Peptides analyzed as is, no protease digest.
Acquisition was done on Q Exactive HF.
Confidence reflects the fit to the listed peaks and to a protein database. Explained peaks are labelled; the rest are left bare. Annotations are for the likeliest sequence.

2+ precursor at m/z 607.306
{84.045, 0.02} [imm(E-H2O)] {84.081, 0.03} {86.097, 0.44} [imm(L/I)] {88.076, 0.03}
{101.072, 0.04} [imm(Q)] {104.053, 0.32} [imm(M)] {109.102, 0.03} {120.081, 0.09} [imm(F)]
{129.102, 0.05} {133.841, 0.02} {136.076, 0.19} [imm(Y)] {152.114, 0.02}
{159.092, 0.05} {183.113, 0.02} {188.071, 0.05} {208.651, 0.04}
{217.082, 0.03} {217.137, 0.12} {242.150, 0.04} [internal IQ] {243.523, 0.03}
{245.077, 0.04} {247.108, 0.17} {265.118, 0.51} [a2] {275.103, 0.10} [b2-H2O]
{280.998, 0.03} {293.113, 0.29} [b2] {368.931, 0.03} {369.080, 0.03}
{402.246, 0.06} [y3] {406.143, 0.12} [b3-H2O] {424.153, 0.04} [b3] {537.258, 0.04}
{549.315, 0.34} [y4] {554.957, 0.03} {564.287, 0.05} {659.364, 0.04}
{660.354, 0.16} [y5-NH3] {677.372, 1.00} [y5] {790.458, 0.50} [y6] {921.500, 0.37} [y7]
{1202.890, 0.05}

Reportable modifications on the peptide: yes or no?
None.

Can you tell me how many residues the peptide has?
Residues: 9.

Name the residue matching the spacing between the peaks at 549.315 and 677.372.
Difference 128.057, in line with glutamine (Q) (residue mass 128.059).

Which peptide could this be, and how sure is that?
EYMIQFNRL
Confidence: almost certain, 99%